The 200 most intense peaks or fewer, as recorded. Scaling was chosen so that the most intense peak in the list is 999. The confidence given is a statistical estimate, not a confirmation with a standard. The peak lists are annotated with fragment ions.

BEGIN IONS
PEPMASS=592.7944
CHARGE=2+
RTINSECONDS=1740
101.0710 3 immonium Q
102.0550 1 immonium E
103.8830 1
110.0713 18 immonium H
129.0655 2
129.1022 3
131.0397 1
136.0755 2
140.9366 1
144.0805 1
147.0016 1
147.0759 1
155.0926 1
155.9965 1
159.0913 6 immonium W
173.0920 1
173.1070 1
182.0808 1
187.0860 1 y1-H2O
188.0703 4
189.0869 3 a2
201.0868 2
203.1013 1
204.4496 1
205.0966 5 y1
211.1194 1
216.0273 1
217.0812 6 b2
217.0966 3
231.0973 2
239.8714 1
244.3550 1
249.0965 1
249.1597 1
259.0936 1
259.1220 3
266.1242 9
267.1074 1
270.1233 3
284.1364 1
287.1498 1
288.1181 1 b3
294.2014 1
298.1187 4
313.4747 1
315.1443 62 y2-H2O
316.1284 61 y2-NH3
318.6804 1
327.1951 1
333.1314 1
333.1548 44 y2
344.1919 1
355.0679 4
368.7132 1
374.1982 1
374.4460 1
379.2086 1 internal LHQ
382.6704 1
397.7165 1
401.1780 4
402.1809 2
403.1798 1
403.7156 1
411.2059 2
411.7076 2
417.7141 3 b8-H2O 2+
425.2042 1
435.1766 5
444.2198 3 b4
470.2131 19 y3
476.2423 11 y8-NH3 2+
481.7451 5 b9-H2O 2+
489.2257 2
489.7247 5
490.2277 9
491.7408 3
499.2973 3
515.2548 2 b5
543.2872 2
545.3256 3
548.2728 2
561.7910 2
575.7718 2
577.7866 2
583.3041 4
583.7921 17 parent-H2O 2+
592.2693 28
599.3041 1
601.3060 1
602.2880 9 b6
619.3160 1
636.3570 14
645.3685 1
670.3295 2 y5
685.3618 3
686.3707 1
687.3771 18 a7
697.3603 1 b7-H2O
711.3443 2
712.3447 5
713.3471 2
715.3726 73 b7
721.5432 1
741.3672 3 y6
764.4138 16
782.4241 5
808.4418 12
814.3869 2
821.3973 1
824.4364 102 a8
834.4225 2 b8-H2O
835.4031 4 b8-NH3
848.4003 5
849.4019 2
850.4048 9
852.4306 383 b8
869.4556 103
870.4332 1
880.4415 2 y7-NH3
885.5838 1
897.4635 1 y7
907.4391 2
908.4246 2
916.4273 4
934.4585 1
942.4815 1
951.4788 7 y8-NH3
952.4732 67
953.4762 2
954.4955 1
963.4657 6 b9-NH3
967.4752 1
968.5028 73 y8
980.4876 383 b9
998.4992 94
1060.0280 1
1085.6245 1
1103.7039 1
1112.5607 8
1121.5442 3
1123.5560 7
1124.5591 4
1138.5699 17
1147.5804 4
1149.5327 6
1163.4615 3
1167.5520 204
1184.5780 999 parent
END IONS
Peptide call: SEARASLHQW, probability 90%
Modified residues: none | Molecular formula: C51H77N17O16 | Precursor mass error: +0.7 ppm | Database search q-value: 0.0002 | Protein: Ras and Rab interactor-like protein (RINL, Q6ZS11)

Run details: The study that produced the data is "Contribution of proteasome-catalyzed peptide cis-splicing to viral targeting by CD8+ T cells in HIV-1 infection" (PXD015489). Species sampled: Homo sapiens. Cells lysed, HLA-I complexes immunoprecipitated with W6/32, peptides acid-eluted, RP-HPLC fractionated (odd/even pools without beta2-microglobulin), label-free LC-MS/MS on Orbitrap Fusion Lumos with de novo sequencing. Recorded for this sample: strain: C8166; material: T cell line cells; treatment: HIV-1 IIIB infection; extract: HLA class I-bound peptides (W6/32 immunoprecipitation). Enzyme: none (no digestion step). MS instrument: Orbitrap Fusion Lumos.